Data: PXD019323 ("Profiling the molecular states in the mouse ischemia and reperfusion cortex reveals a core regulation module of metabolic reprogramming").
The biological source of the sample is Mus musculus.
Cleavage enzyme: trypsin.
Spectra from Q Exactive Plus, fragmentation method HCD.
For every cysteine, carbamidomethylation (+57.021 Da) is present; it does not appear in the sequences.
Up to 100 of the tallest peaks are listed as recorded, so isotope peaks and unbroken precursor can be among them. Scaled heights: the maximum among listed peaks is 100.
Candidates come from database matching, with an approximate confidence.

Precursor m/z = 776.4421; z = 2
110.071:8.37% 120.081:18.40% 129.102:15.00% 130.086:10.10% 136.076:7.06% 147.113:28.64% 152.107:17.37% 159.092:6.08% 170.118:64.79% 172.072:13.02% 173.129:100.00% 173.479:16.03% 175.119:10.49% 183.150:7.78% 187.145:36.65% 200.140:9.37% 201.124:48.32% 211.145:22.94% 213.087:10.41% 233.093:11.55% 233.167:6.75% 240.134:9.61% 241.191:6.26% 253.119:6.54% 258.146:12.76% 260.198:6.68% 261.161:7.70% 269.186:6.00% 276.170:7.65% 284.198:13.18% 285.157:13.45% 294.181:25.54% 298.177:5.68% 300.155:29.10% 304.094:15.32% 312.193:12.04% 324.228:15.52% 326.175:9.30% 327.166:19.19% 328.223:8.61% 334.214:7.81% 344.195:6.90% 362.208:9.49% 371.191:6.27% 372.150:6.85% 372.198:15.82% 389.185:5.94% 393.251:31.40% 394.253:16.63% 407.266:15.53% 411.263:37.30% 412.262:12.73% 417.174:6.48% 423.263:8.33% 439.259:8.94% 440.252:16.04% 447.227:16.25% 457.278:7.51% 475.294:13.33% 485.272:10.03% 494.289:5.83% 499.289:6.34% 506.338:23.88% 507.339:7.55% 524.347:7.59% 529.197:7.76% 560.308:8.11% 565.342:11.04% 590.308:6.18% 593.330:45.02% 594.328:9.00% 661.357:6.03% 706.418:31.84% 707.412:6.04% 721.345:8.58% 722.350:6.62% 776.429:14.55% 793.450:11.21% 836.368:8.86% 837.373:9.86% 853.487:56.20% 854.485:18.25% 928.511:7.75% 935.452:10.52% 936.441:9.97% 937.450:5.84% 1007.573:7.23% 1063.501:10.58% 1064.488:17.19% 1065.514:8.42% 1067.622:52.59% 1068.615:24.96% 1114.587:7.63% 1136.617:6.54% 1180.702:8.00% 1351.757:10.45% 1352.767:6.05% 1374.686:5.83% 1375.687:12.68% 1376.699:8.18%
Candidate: SLGNIK[+86.0368]FIGELFK
ID confidence: medium
Not ruled out: SIGNIK[+86.0368]FIGELFK (very low)
Mass alone cannot separate the I and L versions.
Fragment ions under the best match: 147.113 y1, 294.181 y2, 407.266 y3, 593.330 y5, 706.418 y6, 853.487 y7, 1067.622 y8, 1180.702 y9, 1351.757 y11, 201.124 b2, 258.146 b3, 485.272 b5, 129.102 y1-H2O, 130.086 y1-NH3, 276.170 y2-H2O, 240.134 b3-H2O, 173.129 a2, 457.278 a5, 285.157 int LGN, 300.155 int IGE, 447.227 int FIGE, 475.294 int IK[+86.0368]F, 499.289 int GNIK[+86.0368], 120.081 immonium F, 594.328 y5 iso1, 854.485 y7 iso1, 1352.767 y11 iso1